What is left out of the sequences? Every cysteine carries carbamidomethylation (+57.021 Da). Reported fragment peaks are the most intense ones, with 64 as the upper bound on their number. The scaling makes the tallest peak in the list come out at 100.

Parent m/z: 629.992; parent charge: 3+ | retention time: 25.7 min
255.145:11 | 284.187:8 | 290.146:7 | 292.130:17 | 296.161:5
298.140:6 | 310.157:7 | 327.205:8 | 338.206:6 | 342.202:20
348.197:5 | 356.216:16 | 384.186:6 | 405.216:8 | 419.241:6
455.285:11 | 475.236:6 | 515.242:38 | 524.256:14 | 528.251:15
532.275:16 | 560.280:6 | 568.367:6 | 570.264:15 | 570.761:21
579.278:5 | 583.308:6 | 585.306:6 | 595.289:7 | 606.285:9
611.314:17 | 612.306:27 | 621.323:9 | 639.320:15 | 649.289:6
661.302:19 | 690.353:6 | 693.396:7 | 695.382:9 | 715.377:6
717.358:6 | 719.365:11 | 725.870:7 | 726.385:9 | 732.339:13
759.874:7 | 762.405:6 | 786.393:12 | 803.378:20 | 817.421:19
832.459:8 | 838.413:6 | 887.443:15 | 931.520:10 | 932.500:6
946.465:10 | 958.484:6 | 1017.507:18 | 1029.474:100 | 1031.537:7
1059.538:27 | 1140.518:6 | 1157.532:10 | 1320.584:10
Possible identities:
1. VLELLYQPEAAGEYHR (prob. 0.99)
Mods: none | Formula: C86H130N22O26 | Calculated monoisotopic mass: 1886.9527 Da | Share of listed intensity explained: 43% | Bond coverage: 10 of 15 | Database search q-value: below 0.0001
Peak assignments: 475.236: y3, 661.302: y5, 732.339: y6, 803.378: y7, 1029.474: y9, 515.242: y9²⁺, 1157.532: y10, 579.278: y10²⁺, 1320.584: y11, 717.358: y12²⁺, 838.413: y14²⁺, 342.202: b3, 455.285: b4, 568.367: b5, 1140.518: y10-NH3, 570.264: y10-H2O²⁺, 570.761: y10-NH3²⁺, 298.140: PEA internal, 338.206: LEL-H2O internal, 356.216: LEL internal

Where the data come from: Protein digestion was performed with trypsin. Acquisition details: instrument Orbitrap Exploris 480, fragmentation HCD.